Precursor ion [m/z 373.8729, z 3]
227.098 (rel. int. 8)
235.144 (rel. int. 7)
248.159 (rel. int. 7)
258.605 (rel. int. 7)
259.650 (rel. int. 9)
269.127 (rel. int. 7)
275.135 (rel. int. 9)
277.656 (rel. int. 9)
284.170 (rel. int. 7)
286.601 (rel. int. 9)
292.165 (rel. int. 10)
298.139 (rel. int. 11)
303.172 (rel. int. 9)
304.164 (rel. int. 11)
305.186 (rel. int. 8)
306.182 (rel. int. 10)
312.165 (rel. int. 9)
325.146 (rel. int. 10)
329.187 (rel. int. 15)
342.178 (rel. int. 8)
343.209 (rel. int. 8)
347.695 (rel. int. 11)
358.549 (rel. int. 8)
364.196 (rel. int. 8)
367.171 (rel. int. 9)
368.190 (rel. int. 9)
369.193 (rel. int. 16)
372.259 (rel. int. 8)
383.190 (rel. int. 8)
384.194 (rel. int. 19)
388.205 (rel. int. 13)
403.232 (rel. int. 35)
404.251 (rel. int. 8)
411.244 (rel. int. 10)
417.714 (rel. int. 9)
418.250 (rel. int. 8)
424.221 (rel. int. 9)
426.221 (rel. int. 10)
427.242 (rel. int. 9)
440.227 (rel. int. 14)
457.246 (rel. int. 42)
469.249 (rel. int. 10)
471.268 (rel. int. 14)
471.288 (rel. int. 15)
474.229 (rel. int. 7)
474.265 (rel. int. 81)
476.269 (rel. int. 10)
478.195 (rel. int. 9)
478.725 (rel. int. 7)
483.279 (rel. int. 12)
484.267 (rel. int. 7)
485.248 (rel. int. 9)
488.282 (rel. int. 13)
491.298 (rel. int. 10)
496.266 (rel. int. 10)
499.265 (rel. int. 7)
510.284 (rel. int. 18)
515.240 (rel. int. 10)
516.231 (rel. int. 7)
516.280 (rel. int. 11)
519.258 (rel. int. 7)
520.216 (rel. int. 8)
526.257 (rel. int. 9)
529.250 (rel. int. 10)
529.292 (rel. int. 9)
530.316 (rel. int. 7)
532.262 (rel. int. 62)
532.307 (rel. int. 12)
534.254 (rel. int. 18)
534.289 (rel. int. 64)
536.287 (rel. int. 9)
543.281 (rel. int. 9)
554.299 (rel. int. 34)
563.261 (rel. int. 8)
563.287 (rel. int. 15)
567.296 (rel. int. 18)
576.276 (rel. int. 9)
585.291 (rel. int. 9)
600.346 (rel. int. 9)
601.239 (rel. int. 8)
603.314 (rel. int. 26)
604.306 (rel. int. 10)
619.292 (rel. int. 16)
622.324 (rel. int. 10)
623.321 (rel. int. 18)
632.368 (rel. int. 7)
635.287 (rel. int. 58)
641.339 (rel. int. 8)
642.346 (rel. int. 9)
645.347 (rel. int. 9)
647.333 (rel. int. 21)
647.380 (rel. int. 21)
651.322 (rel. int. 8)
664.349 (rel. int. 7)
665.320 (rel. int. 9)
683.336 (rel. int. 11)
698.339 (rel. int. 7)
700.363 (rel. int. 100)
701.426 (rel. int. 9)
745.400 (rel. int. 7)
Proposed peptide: KYKPEAVER
Estimated confidence: good
Modified residues: none | Intensity explained: 26% | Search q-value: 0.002 | Measured neutral mass: 1118.597 Da | Order taken from the database: E8-R9
Matched peaks:
275.135 → b2-NH3
292.165 → b2
298.139 → internal PEA
304.164 → y2
342.178 → y6-NH3 2+
403.232 → y3
457.246 → y4-NH3
474.265 → y4
496.266 → y8 2+
585.291 → y5-H2O
603.314 → y5
683.336 → y6-NH3
700.363 → y6

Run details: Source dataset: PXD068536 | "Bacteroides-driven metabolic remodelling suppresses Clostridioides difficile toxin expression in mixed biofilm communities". The biological material was derived from Phocaeicola dorei CL02T00C15. Sample conditions: strain: CL02T00C15; medium: SAB+ broth. Proteolysis was carried out with trypsin. Instrument of acquisition: timsTOF Pro.